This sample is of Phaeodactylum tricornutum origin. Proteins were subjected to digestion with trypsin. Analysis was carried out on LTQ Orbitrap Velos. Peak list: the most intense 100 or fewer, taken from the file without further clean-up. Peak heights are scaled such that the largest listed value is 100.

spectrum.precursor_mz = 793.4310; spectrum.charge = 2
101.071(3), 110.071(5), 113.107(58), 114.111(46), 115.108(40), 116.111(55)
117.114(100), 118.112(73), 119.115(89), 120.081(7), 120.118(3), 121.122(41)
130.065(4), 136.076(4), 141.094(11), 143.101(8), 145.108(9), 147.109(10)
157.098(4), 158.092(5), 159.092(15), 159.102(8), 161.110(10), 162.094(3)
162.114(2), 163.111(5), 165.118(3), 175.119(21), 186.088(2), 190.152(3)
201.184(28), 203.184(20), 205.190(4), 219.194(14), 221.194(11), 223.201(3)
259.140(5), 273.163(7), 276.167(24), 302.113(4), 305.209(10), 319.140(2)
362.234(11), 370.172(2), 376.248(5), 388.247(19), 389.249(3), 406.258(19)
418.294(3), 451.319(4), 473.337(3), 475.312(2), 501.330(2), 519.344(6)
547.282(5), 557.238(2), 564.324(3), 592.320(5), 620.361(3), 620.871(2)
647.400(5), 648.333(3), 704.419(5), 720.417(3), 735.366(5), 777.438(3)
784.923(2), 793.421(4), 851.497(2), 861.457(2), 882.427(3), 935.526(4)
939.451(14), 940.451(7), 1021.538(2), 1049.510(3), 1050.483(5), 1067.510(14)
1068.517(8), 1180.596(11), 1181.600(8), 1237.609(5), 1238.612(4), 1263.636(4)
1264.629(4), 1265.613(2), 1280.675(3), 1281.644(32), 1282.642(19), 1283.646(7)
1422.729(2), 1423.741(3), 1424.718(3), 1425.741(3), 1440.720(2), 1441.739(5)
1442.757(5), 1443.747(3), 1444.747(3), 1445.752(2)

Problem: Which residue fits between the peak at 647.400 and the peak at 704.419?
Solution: The spacing of 57.019 matches glycine (G), whose residue mass is 57.021.

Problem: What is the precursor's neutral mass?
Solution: Computed: 1584.847 Da. Method: (m/z − 1.00728) × 2.

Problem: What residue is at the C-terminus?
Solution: The residue is arginine (R).

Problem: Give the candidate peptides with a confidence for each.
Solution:
  (itraq8)-TIQGFSTAAETR - 0.99

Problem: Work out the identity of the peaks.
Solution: 175.119: y1 +R, 276.167: y2 +T, 547.282: y5 +AAE, 648.333: y6 +T, 735.366: y7 +S, 882.427: y8 +F, 939.451: y9 +G, 1067.510: y10 +Q, 1180.596: y11 +I, 406.258: b1 +(itraq8)-T, 519.344: b2 +I, 647.400: b3 +Q, 704.419: b4 +G, 851.497: b5 +F, 158.092: y1-NH3, 259.140: y2-NH3, 1049.510: y10-H2O, 1050.483: y10-NH3, 501.330: b2-H2O, 784.923: p-NH3^2, 101.071: Imm-Q, 113.107: reporter, 114.111: reporter, 115.108: reporter, 116.111: reporter, 117.114: reporter, 118.112: reporter, 119.115: reporter, 120.118: reporter, 121.122: reporter, 940.451: y9 isotope, 1068.517: y10 isotope, 1181.600: y11 isotope

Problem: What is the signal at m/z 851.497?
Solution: The peak at m/z 851.497 is the ion b5, which here means the first 5 residues (TIQGF), charge 1+.

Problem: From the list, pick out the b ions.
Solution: b1, b2, b3, b4 and b5.

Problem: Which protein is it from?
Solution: Uncharacterized protein (PTTT1_LOCUS39312, A0A8J9TIT4), residues 142 to 153.